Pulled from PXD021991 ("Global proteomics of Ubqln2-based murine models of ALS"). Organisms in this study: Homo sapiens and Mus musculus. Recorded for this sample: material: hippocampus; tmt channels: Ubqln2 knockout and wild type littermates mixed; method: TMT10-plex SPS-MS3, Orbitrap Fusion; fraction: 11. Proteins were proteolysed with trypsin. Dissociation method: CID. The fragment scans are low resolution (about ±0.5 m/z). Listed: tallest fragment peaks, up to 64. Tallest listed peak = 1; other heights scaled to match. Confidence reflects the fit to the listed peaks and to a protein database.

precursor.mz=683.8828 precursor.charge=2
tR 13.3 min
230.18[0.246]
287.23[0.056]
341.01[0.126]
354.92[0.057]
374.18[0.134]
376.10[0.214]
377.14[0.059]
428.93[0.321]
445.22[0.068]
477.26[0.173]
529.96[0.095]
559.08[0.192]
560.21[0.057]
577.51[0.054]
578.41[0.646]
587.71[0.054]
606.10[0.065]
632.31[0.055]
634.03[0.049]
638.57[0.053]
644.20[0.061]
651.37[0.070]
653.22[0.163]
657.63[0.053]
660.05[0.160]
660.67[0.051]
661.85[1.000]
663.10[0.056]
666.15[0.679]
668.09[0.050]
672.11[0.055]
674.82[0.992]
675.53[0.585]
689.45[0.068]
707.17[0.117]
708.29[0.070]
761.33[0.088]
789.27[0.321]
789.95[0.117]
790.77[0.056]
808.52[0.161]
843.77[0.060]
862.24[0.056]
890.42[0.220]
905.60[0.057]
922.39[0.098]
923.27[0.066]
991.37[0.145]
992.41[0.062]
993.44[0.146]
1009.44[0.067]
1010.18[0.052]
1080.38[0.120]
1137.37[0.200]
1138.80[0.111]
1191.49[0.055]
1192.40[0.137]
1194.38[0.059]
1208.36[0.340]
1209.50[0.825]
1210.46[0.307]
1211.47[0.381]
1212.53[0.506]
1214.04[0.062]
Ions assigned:
287.23  b1+
374.18  b2+
376.10  y1+
377.14  y1+ isotope
445.22  b3+
477.26  y2+
559.08  b4+
578.41  y3+
632.31  a5+
660.05  b5+
674.82  prec-H2O++
689.45  y4-H2O+
707.17  y4+
708.29  y4+ isotope
761.33  a6+
789.27  b6+
808.52  y5+
890.42  b7+
922.39  y6+
923.27  y6+ isotope
991.37  b8+
992.41  b8+ isotope
993.44  y7+
1080.38  y8+
Interpretation: [TMT6plex]-GSANTETTK[TMT6plex] - very strong
Modifications: a TMT 6/10/11-plex tag on the N-terminus and a TMT 6/10/11-plex tag on K9 | Theoretical neutral mass: 1365.7506 Da | Mass error: +0.4 ppm | Matched intensity: 37% | Precursor neutral mass: 1365.751 Da